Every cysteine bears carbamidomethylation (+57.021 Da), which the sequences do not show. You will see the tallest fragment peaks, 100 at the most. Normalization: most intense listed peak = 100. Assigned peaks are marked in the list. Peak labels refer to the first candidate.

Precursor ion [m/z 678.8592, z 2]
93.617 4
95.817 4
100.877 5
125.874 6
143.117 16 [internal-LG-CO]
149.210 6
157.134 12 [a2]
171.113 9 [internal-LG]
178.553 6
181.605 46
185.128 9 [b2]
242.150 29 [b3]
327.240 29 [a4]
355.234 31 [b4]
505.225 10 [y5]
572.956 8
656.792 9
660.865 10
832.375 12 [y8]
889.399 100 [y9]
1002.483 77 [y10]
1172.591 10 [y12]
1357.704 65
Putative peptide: ALGIIGAQQGGEDK
Certainty: 90%
Alternatives: none
PTMs: none; Calculated monoisotopic mass: 1355.7045 Da; Error: -0.5 ppm; Bond coverage: 6 of 13; Cleavage: one end was not made by the enzyme; Order not fixed by the main ion series: A1-L2, A7-Q9, G10-K14

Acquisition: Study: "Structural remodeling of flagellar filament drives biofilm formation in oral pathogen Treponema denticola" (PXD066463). Species: Treponema denticola ATCC 35405. Proteins were subjected to digestion with trypsin. The peptides were measured on LTQ Orbitrap. Note that fragments of known charge are reported as if singly charged.